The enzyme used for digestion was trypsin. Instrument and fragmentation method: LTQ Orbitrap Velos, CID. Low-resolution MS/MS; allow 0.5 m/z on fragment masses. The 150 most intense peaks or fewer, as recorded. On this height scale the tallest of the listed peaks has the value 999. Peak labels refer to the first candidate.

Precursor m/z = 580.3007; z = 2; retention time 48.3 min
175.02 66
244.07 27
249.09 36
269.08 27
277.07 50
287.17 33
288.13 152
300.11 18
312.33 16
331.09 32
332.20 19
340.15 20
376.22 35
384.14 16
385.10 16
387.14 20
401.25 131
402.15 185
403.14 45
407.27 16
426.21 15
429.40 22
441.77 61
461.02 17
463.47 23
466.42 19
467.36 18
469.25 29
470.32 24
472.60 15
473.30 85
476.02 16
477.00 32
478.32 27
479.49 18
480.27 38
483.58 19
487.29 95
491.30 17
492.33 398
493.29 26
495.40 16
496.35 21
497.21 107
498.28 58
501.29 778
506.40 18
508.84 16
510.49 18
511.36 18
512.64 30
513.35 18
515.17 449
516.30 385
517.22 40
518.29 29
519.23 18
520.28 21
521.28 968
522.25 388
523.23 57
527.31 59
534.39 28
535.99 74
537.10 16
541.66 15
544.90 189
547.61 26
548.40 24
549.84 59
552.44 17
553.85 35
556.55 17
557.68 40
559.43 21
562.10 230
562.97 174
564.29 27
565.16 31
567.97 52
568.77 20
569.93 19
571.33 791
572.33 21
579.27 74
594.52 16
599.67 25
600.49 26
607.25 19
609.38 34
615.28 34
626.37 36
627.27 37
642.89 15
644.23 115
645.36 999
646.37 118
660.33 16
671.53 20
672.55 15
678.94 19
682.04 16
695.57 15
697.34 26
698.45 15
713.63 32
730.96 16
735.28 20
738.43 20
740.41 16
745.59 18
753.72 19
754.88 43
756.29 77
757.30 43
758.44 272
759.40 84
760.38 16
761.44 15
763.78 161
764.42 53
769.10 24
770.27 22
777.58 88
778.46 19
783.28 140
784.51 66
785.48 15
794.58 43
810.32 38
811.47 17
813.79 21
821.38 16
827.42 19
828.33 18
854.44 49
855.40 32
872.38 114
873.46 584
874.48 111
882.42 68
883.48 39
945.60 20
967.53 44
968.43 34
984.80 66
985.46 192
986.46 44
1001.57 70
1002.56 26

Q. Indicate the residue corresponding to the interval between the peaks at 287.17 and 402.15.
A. For a gap of 114.98, the match is aspartate (D), with residue mass 115.03.

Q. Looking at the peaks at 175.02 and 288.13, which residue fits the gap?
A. Gap 113.11: leucine or isoleucine (L/I), residue mass 113.08.

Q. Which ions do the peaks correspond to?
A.
175.02  y1 +R
288.13  y2 +I
401.25  y3 +L
516.30  y4 +D
645.36  y5 +E
758.44  y6 +I
873.46  y7 +D
1001.57  y8 +Q
501.29  y8++
544.90  y9++ +S
287.17  b3 +ASQ
402.15  b4 +D
515.17  b5 +I
644.23  b6 +E
872.38  b8 +DL
985.46  b9 +I
269.08  b3-H2O
497.21  b5-H2O
854.44  b8-H2O
967.53  b9-H2O
571.33  prec-H2O++
403.14  b4 iso1
517.22  y4 iso1
646.37  y5 iso1
759.40  y6 iso1
874.48  y7 iso1
986.46  b9 iso1
1002.56  y8 iso1

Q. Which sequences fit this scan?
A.
1. ASQDIEDLIR | 99%

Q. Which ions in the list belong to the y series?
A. y1, y2, y3, y4, y5, y6, y7, y8 and y9.

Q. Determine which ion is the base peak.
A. m/z 645.36 is assigned as y5, that is, the last 5 residues (EDLIR), charge 1+.

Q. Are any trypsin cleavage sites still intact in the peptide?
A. No missed sites.